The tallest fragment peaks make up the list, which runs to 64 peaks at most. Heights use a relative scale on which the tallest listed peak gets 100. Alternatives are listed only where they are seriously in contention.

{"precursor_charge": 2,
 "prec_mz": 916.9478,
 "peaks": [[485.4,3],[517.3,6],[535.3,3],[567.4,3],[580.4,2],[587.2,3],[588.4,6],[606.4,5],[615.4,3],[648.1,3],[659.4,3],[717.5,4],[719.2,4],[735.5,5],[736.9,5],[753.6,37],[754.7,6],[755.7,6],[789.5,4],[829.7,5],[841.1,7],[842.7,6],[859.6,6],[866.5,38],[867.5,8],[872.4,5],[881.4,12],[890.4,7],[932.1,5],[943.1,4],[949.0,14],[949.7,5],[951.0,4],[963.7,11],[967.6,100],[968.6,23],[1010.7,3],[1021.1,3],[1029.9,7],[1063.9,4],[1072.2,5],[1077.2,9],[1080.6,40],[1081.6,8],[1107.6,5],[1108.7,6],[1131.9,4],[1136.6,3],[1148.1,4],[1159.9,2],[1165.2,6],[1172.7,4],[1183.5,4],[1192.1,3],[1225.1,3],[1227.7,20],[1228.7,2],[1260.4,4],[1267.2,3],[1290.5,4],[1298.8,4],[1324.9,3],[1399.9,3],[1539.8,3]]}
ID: (ac)-LMFTAFLPDSTGSFTR - 0.90
Modifications: acetylation on the N-terminus
Molecular formula: C84H125N19O25S
Precursor mass error: -0.2 ppm
Explained intensity: 61%
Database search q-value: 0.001
Source protein: Nuclear factor NF-kappa-B p105 subunit (NFKB1, P19838)
Position in protein: 214-229
Organism: Homo sapiens
Measured neutral mass: 1831.881 Da
Order not shown by the fragments: L1-T4, D9-T11, G12-R16
Matched peaks:
| m/z | ion |
|---|---|
| 567.4 | y5 |
| 967.6 | y9 |
| 1080.6 | y10 |
| 1227.7 | y11 |
| 1298.8 | y12 |
| 535.3 | b4 |
| 606.4 | b5 |
| 753.6 | b6 |
| 866.5 | b7 |
| 963.7 | b8 |
| 517.3 | b4-H2O |
| 588.4 | b5-H2O |
| 735.5 | b6-H2O |
| 1539.8 | b14-H2O |
| 754.7 | b6 isotope |
| 867.5 | b7 isotope |
| 968.6 | y9 isotope |
| 1081.6 | y10 isotope |
| 1228.7 | y11 isotope |

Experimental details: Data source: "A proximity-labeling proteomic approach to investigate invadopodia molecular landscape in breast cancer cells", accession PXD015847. Origin (species): Homo sapiens. The sample: strain: MDA-MB-231; material: cells; extract: avidin pulldown of biotinylated proteins. Protease used: trypsin. These spectra were measured on LTQ Orbitrap Velos. Fragments were measured at unit resolution, so match them within 0.5 m/z.